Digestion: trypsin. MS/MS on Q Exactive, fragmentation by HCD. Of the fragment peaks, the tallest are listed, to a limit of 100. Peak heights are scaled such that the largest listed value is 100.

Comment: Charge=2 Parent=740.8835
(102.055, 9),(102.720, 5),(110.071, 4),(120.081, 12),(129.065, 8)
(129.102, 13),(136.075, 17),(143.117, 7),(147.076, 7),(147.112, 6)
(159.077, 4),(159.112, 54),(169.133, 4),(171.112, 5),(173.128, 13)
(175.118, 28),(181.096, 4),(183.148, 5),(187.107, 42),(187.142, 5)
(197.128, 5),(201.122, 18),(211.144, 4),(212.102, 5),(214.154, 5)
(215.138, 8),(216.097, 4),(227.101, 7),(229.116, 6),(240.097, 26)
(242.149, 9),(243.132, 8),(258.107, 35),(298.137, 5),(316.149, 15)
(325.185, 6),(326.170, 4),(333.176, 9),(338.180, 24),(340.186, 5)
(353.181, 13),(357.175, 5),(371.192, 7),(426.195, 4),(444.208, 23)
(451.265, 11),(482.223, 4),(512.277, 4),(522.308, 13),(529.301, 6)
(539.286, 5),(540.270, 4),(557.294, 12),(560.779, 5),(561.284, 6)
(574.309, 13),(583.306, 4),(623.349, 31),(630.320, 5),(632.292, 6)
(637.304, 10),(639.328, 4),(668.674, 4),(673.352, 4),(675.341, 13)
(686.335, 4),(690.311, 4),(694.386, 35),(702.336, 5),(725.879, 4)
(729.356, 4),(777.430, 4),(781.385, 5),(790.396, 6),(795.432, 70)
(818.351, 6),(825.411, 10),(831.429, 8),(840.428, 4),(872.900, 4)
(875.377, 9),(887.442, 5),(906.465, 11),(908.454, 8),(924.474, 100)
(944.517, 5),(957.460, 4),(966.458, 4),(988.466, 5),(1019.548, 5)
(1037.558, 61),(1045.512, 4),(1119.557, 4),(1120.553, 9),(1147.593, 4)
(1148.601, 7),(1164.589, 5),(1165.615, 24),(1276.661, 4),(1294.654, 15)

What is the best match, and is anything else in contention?
SVEQLETATAIYR
Reliability: 99%

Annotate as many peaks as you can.
175.118 = y1, 338.180 = y2, 451.265 = y3, 623.349 = y5, 694.386 = y6, 795.432 = y7, 924.474 = y8, 1037.558 = y9, 1165.615 = y10, 583.306 = y10²⁺, 1294.654 = y11, 187.107 = b2, 316.149 = b3, 444.208 = b4, 557.294 = b5, 686.335 = b6, 777.430 = y7-H2O, 906.465 = y8-H2O, 1019.548 = y9-H2O, 1148.601 = y10-NH3, 574.309 = y10-H2O²⁺, 1276.661 = y11-H2O, 298.137 = b3-H2O, 426.195 = b4-H2O, 539.286 = b5-H2O, 540.270 = b5-NH3, 159.112 = a2, 201.122 = VE-CO internal, 214.154 = QL-CO internal, 215.138 = LE-CO internal, 229.116 = VE internal, 240.097 = EQ-H2O internal, 242.149 = QL internal, 243.132 = LE internal, 258.107 = EQ internal, 353.181 = EQL-H2O internal, 357.175 = VEQ internal, 371.192 = EQL internal, 102.055 = imm. E, 136.075 = imm. Y

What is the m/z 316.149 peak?
mz=316.149; ion=b3; description=the first 3 residues (SVE), charge 1+

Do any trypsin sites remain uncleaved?
No missed cleavages.